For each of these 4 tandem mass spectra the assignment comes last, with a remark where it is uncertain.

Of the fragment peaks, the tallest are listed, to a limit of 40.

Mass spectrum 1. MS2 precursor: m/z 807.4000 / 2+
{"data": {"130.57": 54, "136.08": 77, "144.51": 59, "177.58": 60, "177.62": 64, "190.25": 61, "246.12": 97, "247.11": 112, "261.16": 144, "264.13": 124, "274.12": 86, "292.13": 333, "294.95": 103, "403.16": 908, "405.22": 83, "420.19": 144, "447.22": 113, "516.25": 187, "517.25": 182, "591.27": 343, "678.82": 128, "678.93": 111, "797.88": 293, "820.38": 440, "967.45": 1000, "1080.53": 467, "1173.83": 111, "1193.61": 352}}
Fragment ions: y2 +NK 261.16; y4 +GE 447.22; y6 +GS 591.27; y8 +TQ 820.38; y9 +F 967.45; y10 +L 1080.53; y11 +L 1193.61; b2 +QY 292.13; b3 +Q 420.19; b2-H2O 274.12; b3-NH3 403.16; a2 264.13; internal YQL 405.22; imm(Y) 136.08
Best hit: QYQLLFTQGSGENK as its M+1 isotope
How sure: good, 90%
Observed mass: 1612.785 Da (M+1 peak)

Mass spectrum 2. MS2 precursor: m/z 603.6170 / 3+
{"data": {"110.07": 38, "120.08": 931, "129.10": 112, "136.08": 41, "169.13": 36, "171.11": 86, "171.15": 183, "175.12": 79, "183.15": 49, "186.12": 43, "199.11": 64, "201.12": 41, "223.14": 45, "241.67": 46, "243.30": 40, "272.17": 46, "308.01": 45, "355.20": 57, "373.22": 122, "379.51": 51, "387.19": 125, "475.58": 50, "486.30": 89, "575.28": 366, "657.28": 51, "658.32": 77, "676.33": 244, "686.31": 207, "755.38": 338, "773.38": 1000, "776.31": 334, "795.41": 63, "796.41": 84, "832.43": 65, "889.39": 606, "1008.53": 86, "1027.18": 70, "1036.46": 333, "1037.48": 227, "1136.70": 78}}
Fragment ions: y1 +R 175.12; y2 +P 272.17; y3 +T 373.22; y5 +SD 575.28; y6 +T 676.33; y7 +P 773.38; y7^2+ 387.19; b7 776.31; b8 +L 889.39; b9 +F 1036.46; y6-H2O 658.32; y7-H2O 755.38; internal PT-CO 171.11; internal PT 199.11; imm(F) 120.08
Best hit: KN[Deamidated]SSQDDLFPTSDTPR
How sure: fair, 75%
Runners-up: KNSSQ[Deamidated]DDLFPTSDTPR (speculative, 25%)
Localization is not certain.
Observed mass: 1807.829 Da

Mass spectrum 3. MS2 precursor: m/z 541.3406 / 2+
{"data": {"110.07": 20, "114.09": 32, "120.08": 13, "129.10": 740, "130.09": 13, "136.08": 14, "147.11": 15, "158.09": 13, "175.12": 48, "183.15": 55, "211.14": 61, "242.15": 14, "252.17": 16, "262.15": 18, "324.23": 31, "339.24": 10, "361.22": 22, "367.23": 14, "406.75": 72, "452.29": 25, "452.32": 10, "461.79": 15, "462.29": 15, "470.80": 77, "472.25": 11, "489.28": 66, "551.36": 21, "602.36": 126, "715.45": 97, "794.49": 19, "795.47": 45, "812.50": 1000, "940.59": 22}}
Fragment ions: y1 +R 175.12; y2 +S 262.15; y3 +V 361.22; y4 +Q 489.28; y5 +L 602.36; y6 +L 715.45; y7 +P 812.50; y7^2+ 406.75; y8 +K 940.59; y8^2+ 470.80; b3 +[Acetyl]-VKP 367.23; y1-NH3 158.09; y4-NH3 472.25; y7-H2O 794.49; y7-NH3 795.47; y8-H2O^2+ 461.79; y8-NH3^2+ 462.29; b2-H2O 252.17; a1 114.09; a3 339.24; internal PL-CO 183.15; internal PL 211.14; internal LQ 242.15; internal PLL 324.23; internal PLLQ 452.29; internal KPLL 452.32; internal PLLQV 551.36
Best hit: [Acetyl]-VKPLLQVSR
How sure: firm, 99%
Mass error: +1.0 ppm; Observed mass: 1080.667 Da

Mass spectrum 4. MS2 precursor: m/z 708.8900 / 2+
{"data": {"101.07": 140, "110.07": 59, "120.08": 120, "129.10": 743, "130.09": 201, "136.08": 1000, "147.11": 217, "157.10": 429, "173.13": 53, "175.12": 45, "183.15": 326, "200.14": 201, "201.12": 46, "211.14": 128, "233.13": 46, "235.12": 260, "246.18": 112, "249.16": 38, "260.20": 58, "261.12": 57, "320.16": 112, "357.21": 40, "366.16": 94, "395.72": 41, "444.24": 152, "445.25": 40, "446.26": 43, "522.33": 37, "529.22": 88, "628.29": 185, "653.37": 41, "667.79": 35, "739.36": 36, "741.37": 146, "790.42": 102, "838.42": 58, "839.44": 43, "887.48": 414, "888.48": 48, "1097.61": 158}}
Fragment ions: y1 +K 147.11; y2 +I 260.20; y4 +YV 522.33; y5 +M 653.37; y6 +H 790.42; y6^2+ 395.72; y7 +P 887.48; y7^2+ 444.24; y9 +PL 1097.61; b1 +[Carbamyl]-I 157.10; b2 +Y 320.16; y1-NH3 130.09; a1 129.10; internal PL-CO 183.15; internal PL 211.14; internal YP-CO 233.13; internal PH 235.12; internal YP 261.12; internal PHM 366.16; internal PLPH 445.25; internal PHMY 529.22; internal PHMYV 628.29; internal PLPHMY 739.36; internal PHMYVI 741.37; imm(H) 110.07; imm(Y) 136.08
Best hit: [Carbamyl]-IYPLPHMYVIK
How sure: firm, 99%
Mass error: +1.4 ppm; Observed mass: 1415.765 Da

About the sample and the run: Sample origin: Homo sapiens. Proteins were subjected to digestion with trypsin. Fragmentation mode: HCD.